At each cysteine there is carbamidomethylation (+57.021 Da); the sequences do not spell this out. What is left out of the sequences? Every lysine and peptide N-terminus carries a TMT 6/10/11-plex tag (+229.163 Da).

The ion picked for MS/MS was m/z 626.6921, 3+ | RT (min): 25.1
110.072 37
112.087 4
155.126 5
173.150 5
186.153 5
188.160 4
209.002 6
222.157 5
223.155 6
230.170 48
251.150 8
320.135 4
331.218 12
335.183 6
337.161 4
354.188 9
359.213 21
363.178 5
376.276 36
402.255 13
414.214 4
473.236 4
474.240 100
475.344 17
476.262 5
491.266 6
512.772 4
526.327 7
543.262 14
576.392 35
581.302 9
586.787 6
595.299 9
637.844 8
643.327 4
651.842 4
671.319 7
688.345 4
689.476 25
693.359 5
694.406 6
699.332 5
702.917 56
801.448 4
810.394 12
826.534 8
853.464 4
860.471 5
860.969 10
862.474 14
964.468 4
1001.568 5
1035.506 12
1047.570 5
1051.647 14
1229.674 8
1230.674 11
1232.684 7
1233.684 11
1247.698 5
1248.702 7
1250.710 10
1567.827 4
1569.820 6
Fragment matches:
- y1, 376.276
- y2, 475.344
- y3, 576.392
- y4, 689.476
- y5, 826.534
- y8, 1051.647
- y8²⁺, 526.327
- y11²⁺, 702.917
- b1, 359.213
- b2, 474.240
- b3, 543.262
- b4, 671.319
- b5²⁺, 414.214
- b9²⁺, 595.299
- b10²⁺, 651.842
- y11-NH3²⁺, 694.406
- b5-NH3, 810.394
- b7-NH3, 964.468
- b8-NH3, 1035.506
- b9-NH3²⁺, 586.787
- b10-NH3²⁺, 643.327
- b11-H2O²⁺, 693.359
- a1, 331.218
- internal HL-CO, 223.155
- internal HL, 251.150
- internal S[Dehydrated]QR, 354.188
- internal PGAH, 363.178
- internal PGAHL, 476.262
- imm. H, 110.072
- imm. R-NH3, 112.087
- whole tag, 230.170
Peptide call: EDS[Dehydrated]QRPGAHLTVK [strong, 90%]
Calculated monoisotopic mass: 1877.0525 Da
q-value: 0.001
Observed mass: 1877.054 Da
Order taken from the database: P6-A8

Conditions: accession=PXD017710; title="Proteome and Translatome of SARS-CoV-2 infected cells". The sample was prepared from Homo sapiens. Sample conditions: run type: fraction series; material: cells; fraction: 7. Proteins were cut into peptides with trypsin. Acquisition: HCD on Q Exactive HF.